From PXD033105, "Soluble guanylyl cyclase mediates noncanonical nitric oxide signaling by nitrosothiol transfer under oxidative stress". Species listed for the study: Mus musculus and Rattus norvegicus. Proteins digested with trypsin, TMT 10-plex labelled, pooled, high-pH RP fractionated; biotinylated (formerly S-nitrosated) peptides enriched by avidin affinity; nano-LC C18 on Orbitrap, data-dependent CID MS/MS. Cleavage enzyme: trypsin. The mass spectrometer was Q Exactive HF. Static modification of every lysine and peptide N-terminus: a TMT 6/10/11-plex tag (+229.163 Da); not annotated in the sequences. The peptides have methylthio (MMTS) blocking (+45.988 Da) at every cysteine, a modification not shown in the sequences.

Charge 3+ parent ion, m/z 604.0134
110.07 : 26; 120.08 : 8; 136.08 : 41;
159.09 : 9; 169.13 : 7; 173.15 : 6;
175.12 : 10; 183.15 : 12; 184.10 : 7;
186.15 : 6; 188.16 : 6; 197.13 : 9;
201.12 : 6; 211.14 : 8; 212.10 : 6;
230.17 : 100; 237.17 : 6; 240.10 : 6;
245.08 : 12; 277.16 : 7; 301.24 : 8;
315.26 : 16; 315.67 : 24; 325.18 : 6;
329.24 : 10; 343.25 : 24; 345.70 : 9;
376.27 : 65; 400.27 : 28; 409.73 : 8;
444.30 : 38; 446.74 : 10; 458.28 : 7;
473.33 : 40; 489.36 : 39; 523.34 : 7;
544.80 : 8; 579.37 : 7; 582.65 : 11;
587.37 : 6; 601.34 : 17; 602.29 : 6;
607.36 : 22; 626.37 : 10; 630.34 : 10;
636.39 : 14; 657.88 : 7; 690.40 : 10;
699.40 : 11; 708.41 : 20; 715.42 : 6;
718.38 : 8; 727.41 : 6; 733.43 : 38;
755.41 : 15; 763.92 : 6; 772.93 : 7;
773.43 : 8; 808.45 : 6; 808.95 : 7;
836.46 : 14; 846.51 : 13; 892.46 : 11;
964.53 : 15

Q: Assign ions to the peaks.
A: 376.27 [y1], 489.36 [y2], 733.43 [y4], 846.51 [y5], 343.25 [b1], 444.30 [b2], 607.36 [b3], 708.41 [b4], 836.46 [b5], 964.53 [b6], 715.42 [y4-H2O], 690.40 [b4-H2O], 315.26 [a1], 579.37 [a3], 136.08 [imm Y], 230.17 [intact tag]

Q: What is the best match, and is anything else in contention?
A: LTYTQQLEDLK
Estimated probability: 99%
Probable co-eluting peptide: VAPEEHPVLLTEAPLNPK (4+, m/z 603.85): 400.27 [b2], 473.33 [y2], 587.37 [y3], 626.37 [b4], 755.41 [b5], 892.46 [b6]